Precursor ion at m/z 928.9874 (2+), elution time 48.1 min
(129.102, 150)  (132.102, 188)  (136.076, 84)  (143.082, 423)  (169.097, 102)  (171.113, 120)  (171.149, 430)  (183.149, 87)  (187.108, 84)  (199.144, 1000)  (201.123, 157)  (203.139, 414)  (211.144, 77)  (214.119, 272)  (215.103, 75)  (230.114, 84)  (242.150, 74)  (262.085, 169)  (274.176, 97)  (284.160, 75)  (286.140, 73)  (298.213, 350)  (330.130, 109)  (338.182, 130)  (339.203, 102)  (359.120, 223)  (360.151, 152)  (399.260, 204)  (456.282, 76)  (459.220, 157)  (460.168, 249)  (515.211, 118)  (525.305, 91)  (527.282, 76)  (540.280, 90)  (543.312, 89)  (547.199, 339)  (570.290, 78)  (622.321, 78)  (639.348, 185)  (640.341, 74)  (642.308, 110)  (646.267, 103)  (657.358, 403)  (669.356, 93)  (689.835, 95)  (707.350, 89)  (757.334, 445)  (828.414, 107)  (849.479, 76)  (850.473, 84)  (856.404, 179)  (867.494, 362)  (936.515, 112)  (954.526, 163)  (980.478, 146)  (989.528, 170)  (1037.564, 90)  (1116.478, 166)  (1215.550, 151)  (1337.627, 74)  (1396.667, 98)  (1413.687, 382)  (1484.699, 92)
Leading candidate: VVVTGSNPLSTQDDVAAAL (99%)
Modifications: none | Elemental formula: C79H133N21O30 | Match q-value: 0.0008 | From protein: Adenosylhomocysteinase (ahcY, B5Y6W7) | Location: 69-87 | Measured neutral mass: 1855.960 Da | Cleavage: one end was not made by the enzyme | Order not fixed by the main ion series: P8-L9, T11-D14, V15-A16
Labelled peaks: y1 at 132.102 | y2 at 203.139 | y3 at 274.176 | b2 at 199.144 | b3 at 298.213 | b4 at 399.260 | b5 at 456.282 | b6 at 543.312 | b7 at 657.358 | b9 at 867.494 | b10 at 954.526 | b14 at 1413.687 | b6-H2O at 525.305 | b7-H2O at 639.348 | b9-H2O at 849.479 | b9-NH3 at 850.473 | b10-H2O at 936.515 | b11-H2O at 1037.564 | b14-NH3 at 1396.667 | a2 at 171.149 | int AA at 143.082 | int VA at 171.113 | int PL-CO at 183.149 | int DV-CO at 187.108 | int VT at 201.123 | int PL at 211.144 | int AAA at 214.119 | int DV at 215.103 | int TQ at 230.114 | int VAA at 242.150 | int DVA at 286.140 | int DDV at 330.130 | int QDD at 359.120 | int TGSN at 360.151 | int TQDD at 460.168 | int PLSTQ at 527.282 | int PLSTQD at 642.308

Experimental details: Recorded for this sample: organism: SEM1b microbial consortium (Ruminiclostridium thermocellum, Coprothermobacter proteolyticus, Methanothermobacter thermautotrophicus and others); material: cells from culture; medium: spruce cellulose medium; time: 38 h. The protease here was trypsin. Which instrument and fragmentation? Q Exactive and HCD.